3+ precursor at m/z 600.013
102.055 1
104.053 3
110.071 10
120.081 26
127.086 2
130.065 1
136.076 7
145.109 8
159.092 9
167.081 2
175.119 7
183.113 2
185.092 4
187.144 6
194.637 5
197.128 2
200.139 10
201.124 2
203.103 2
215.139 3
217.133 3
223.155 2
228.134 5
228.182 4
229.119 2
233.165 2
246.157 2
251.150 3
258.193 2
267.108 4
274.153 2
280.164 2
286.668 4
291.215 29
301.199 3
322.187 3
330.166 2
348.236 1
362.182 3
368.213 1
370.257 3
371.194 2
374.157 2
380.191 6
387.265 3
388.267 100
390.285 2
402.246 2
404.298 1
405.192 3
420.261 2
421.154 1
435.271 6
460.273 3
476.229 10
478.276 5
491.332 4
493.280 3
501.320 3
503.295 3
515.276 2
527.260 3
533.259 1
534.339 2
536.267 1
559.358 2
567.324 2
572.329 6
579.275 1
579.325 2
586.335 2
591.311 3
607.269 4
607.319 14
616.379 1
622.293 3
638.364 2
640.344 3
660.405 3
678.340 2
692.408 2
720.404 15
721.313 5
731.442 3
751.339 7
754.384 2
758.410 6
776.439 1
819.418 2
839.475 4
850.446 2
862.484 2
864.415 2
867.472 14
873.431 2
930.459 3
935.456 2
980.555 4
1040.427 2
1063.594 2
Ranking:
- NIIHELFLTTLDPK(itraq4) (confident)
Modifications: an iTRAQ 4-plex tag on K14 | Bond coverage: 10 of 13 | Protein match: Acyl-coenzyme A thioesterase 9, mitochondrial (Acot9, Q9R0X4) | Organism: Mus musculus
Assigned peaks:
y2: 388.267
y1: 291.215
Imm-F: 120.081
b6: 720.404
b5: 607.319
b7: 867.472
a2: 200.139
Imm-H: 110.071
intact tag: 145.109
IHE internal: 380.191
LT-CO internal: 187.144
y2^2+: 194.637
b4: 478.276
b2: 228.134
HE internal: 267.108
TT-H2O internal: 185.092
a7: 839.475
b8: 980.555
IH internal: 251.150
HELF internal: 527.260
LT internal: 215.139
y2-H2O: 370.257
IHE-H2O internal: 362.182
IIHE internal: 493.280
y3: 503.295
LT-H2O internal: 197.128
a6: 692.408
LD internal: 229.119
a5: 579.325
LD-CO internal: 201.124
TT internal: 203.103
b7-NH3: 850.446
IH-CO internal: 223.155
TLD internal: 330.166
b9-H2O: 1063.594
Imm-E: 102.055
y4: 616.379

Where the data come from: The sample under study is from Mus musculus. Recorded for this sample: material: sperm; itraq mix: Cmtm4 knockout and wild type. The sample was digested using trypsin. Mass spectrometer used: Q Exactive.